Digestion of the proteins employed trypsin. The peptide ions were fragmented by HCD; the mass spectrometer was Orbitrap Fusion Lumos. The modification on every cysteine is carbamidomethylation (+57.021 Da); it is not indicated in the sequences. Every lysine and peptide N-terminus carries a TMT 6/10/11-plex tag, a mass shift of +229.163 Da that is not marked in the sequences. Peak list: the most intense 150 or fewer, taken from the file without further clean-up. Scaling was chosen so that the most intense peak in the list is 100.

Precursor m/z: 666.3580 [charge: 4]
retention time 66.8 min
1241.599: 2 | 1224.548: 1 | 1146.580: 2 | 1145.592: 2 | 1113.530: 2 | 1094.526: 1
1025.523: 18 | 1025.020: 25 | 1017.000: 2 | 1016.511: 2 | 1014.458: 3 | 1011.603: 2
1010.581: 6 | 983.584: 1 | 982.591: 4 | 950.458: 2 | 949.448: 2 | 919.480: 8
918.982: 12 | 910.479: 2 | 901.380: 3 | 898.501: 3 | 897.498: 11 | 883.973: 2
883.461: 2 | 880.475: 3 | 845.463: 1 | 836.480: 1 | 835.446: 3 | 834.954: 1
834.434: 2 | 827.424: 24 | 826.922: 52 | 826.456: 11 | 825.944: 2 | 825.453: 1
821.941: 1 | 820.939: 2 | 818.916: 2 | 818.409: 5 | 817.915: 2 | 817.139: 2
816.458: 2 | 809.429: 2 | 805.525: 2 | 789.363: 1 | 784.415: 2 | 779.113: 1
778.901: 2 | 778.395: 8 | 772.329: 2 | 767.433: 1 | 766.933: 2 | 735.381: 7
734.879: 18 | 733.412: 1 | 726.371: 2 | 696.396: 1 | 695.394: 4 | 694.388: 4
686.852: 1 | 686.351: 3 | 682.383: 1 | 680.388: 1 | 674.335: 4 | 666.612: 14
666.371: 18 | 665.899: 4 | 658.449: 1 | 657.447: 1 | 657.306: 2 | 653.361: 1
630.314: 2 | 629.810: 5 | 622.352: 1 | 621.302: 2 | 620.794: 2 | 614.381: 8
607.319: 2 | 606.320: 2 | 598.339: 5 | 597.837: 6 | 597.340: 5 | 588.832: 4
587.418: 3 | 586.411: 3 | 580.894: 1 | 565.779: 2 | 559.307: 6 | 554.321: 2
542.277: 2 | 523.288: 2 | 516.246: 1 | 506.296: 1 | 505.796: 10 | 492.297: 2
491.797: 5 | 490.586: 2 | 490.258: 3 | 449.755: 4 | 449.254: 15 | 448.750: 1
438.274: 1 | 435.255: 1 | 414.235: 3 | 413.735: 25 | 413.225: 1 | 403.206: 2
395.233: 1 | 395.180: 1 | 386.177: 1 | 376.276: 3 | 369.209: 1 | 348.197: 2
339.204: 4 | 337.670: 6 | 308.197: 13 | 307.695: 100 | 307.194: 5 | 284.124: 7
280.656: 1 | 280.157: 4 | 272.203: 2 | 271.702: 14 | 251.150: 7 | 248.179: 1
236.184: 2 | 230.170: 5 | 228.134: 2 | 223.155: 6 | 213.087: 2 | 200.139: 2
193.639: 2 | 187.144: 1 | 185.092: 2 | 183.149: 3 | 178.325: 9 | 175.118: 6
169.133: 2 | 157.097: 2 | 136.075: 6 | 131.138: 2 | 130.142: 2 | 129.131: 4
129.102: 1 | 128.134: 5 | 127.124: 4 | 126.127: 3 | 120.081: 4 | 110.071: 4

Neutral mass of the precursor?
2661.403 Da. Working: subtract the proton mass 1.00728 from the m/z, then multiply by 4.

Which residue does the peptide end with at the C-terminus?
R, that is, arginine.

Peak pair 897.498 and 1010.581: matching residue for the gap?
Peak-to-peak difference 113.083; matches leucine or isoleucine (L/I), residue mass 113.084.

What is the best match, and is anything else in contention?
  RLDPDAIPSPIQVIEDDRNNR: 99%

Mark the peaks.
307.695 = b(3)^2; 826.922 = y(14)^2; 413.735 = b(5)^2; 1025.020 = y(18)^2; 827.424 = y(14)^2 iso1; 1025.523 = y(18)^2 iso1; 734.879 = y(12)^2; 449.254 = b(6)^2; 308.197 = b(3)^2 iso1; 918.982 = y(16)^2; 826.456 = b(5); 897.498 = b(6); 505.796 = b(7)^2; 614.381 = b(3); 778.395 = y(13)^2; 919.480 = y(16)^2 iso1; 735.381 = y(12)^2 iso1; 284.124 = PDA internal; 1010.581 = b(7); 597.837 = b(9)^2; 337.670 = y(5)^2; 175.118 = y(1); 559.307 = y(4); 629.810 = y(10)^2; 818.409 = y(14)-NH3^2; 128.134 = reporter ion; 230.170 = intact tag; 598.339 = b(9)^2 iso1; 982.591 = a(7); 127.124 = reporter ion; 449.755 = b(6)^2 iso1; 339.204 = PIQ internal; 694.388 = b(11)-NH3^2; 674.335 = y(5); 280.157 = y(4)^2; 588.832 = b(9)-H2O^2; 129.131 = reporter ion; 126.127 = reporter ion; 1014.458 = y(8)-NH3; 414.235 = b(5)^2 iso1; 901.380 = y(7)-NH3; 490.258 = y(12)^3; 880.475 = b(6)-NH3; 686.351 = y(11)^2; 898.501 = b(6) iso1; 809.429 = b(5)-NH3; 193.639 = b(1)^2; 883.461 = y(15)^2; 403.206 = y(3); 817.915 = y(14)-H2O^2; 554.321 = b(8)^2; 766.933 = b(12)^2; 1016.511 = y(18)-NH3^2; 185.092 = PS internal; 157.097 = PS-CO internal; 818.916 = y(14)-NH3^2 iso1; 778.901 = y(13)^2 iso1; 213.087 = DP internal; 200.139 = QV-CO internal; 523.288 = PSPIQ internal; 621.302 = y(10)-NH3^2; 565.779 = y(9)^2; 772.329 = y(6)-NH3; 1113.530 = y(9)-NH3; 542.277 = y(4)-NH3; 131.138 = reporter ion; 228.134 = QV internal; 657.306 = y(5)-NH3; 630.314 = y(10)^2 iso1; 726.371 = y(12)-NH3^2; 130.142 = reporter ion; 506.296 = b(7)^2 iso1; 280.656 = y(4)^2 iso1; 686.852 = y(11)^2 iso1; 622.352 = PSPIQV internal; 767.433 = b(12)^2 iso1; 789.363 = y(6); 395.180 = y(6)^2; 386.177 = y(3)-NH3; 516.246 = y(8)^2; 438.274 = PIQV internal

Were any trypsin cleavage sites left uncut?
The chain stayed uncut after R1 and R18, which makes 2.

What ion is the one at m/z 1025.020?
m/z 1025.020 is assigned as y(18)^2, that is, the last 18 residues (PDAIPSPIQVIEDDRNNR), charge 2+.

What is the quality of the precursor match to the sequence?
The expected m/z is 666.3582, making the error -0.3 ppm.

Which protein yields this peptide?
Protein transport protein Sec24C (SEC24C, P53992), residues 320 to 340.